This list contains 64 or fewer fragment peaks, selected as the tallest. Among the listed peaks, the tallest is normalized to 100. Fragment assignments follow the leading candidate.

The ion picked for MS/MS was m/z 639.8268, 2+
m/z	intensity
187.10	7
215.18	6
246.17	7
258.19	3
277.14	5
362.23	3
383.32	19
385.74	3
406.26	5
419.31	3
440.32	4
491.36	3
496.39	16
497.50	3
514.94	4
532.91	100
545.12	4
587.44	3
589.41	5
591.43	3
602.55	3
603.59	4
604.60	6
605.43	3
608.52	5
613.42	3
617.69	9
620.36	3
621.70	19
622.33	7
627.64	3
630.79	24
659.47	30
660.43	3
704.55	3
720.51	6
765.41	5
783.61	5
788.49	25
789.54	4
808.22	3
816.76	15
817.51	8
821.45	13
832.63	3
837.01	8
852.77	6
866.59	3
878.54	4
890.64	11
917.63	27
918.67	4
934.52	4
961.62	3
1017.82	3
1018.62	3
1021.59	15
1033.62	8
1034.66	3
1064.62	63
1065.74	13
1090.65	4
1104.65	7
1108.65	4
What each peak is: 246.17: y2 +AR, 383.32: y3 +H, 496.39: y4 +L, 659.47: y5 +Y, 788.49: y6 +E, 917.63: y7 +E, 1064.62: y8 +F, 532.91: y8++, 589.41: y9++ +I, 215.18: b2 +TI, 362.23: b3 +F, 491.36: b4 +E, 620.36: b5 +E, 1033.62: b8 +YLH, 1104.65: b9 +A, 765.41: b6-H2O, 878.54: b7-H2O, 630.79: parent-H2O++, 497.50: y4 isotope, 660.43: y5 isotope, 789.54: y6 isotope, 918.67: y7 isotope, 1034.66: b8 isotope, 1065.74: y8 isotope
Best match: TIFEEYLHAR
Match confidence: confident
Molecular formula: C59H87N15O17
Error: -1.1 ppm
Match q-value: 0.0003
Source protein: Inositol-1-monophosphatase (suhB, Q45499)
Residues: 255-264
Organism: Bacillus subtilis
Order not fixed by the main ion series: none

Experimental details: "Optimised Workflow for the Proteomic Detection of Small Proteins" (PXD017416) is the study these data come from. Species: Bacillus subtilis subsp. subtilis str. 168. The sample: strain: 168 trp+; material: cells; extract: trypsin digest; method: LTQ Orbitrap Elite, CID. The digest was prepared with trypsin. Fragmented using CID. Expect fragment mass errors of up to 0.5 m/z.